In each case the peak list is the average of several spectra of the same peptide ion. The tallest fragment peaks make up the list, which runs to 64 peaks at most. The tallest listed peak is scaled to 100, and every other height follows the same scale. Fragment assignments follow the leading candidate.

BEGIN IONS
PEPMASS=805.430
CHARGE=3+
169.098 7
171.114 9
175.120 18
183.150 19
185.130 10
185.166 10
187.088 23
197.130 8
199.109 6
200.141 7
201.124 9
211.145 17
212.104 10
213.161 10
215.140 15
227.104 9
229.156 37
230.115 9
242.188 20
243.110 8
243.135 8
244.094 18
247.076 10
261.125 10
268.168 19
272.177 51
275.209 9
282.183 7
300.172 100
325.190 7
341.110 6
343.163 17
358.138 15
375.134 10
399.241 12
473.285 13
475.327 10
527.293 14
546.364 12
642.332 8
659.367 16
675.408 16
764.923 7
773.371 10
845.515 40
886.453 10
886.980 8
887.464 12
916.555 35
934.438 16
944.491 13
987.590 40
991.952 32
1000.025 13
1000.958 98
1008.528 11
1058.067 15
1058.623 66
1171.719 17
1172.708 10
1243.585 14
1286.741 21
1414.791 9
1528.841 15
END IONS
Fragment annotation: 275.21 y2+; 475.33 y4+; 546.36 y5+; 675.41 y6+; 845.52 y8+; 916.56 y9+; 987.59 y10+; 1058.62 y11+; 1171.72 y12+; 1286.74 y13+; 1414.79 y14+; 1528.84 y15+; 764.92 y15++; 886.98 y17++; 944.49 y18++; 1008.53 y19++; 1058.07 y20++; 300.17 b2+; 399.24 b3+; 642.33 b5+; 773.37 b6+; 886.45 b7+; 1243.59 b10+; 1000.03 y19-NH3++; 272.18 a2+; 171.11 internal GI; 185.13 internal IA; 201.12 internal SL; 215.14 internal IE-CO; 242.19 internal LK; 243.11 internal NQ; 243.14 internal IE; 244.09 internal QD; 247.08 internal DM; 343.16 internal VQD; 358.14 internal NQD; 375.13 internal QDM; 1172.71 y12+ isotope
Top candidate: LWVQDMLNQDIAAAGIEASLKK
Match confidence: 99%
Formula: C107H176N28O33S; Monoisotopic mass: 2413.2675 Da; Intensity explained: 62%; Cleavages seen: 17 of 21

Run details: Sample origin: Escherichia coli. Fragmented by HCD.